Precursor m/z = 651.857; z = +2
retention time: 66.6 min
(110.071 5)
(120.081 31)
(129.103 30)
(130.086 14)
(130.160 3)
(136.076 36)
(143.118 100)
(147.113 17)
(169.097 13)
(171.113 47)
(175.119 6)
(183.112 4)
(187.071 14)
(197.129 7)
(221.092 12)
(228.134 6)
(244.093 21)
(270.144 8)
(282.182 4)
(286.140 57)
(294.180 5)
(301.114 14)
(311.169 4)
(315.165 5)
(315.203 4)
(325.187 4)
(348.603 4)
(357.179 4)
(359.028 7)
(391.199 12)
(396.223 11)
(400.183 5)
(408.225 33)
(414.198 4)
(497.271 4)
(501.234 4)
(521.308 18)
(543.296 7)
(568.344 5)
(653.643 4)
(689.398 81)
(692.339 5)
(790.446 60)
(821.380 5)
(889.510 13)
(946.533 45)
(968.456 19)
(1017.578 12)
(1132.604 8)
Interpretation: GIDAGVTPAINFK
P(correct): 99%
Other candidates: none found
Theoretical neutral mass: 1301.6980 Da; Intensity explained: 80%; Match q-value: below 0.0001; Source protein: Carboxypeptidase (A0A3Q7H1H4); Residues: 1092-1104; Neutral mass: 1301.699 Da; Stretches of unproven order: G1-I2, P8-A9
Ion assignments: y(1) 147.113, y(2) 294.180, y(3) 408.225, y(4) 521.308, y(6) 689.398, y(7) 790.446, y(8) 889.510, y(9) 946.533, y(10) 1017.578, y(11) 1132.604, b(2) 171.113, b(3) 286.140, b(4) 357.179, b(5) 414.198, y(1)-H2O 129.103, y(1)-NH3 130.086, y(3)-NH3 391.199, a(2) 143.118, PA internal 169.097, DA internal 187.071, IN internal 228.134, DAG internal 244.093, TPA internal 270.144, PAI internal 282.182, PAIN internal 396.223, PAINF internal 543.296, Imm-F 120.081

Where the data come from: The sample was taken from Solanum lycopersicum. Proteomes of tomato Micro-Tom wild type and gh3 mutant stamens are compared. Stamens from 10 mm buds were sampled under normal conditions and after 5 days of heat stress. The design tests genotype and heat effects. Recorded for this sample: strain: Micro-Tom; material: stamens from 10 mm floral buds. Protein cleavage by trypsin. Which instrument? Q Exactive.